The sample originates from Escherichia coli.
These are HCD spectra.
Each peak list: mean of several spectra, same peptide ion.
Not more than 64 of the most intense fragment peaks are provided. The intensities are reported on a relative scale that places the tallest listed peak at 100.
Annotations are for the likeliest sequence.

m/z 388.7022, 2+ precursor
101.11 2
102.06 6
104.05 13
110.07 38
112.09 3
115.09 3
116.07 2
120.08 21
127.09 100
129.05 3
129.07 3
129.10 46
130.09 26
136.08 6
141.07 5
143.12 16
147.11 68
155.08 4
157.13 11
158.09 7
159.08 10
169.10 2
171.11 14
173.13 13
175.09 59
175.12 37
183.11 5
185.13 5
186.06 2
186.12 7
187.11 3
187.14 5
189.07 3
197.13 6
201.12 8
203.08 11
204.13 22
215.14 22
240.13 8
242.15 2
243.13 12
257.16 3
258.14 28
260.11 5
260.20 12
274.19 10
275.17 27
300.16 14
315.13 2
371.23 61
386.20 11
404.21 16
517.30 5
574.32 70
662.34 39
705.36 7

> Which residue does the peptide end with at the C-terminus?
K (lysine).

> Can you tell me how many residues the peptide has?
8 residues in total.

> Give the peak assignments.
147.11 y1+, 204.13 y2+, 275.17 y3+, 404.21 y4+, 517.30 y5+, 574.32 y6+, 705.36 y7+, 203.08 b2+, 260.11 b3+, 129.10 y1-H2O+, 130.09 y1-NH3+, 186.12 y2-H2O+, 187.11 y2-NH3+, 257.16 y3-H2O+, 258.14 y3-NH3+, 386.20 y4-H2O+, 175.09 a2+, 300.16 int. GIE, 101.11 K immonium, 102.06 E immonium, 104.05 M immonium

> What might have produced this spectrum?
- AMGIEAGK	confident

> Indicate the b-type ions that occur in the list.
b2 and b3.

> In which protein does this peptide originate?
Fructose-1,6-bisphosphatase 1 class 2 (glpX, P0A9C9), residues 258 to 265.

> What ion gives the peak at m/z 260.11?
The ion b3+ gives the peak at m/z 260.11; it corresponds to the first 3 residues (AMG), charge 1+.

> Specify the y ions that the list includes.
y1, y2, y3, y4, y5, y6 and y7.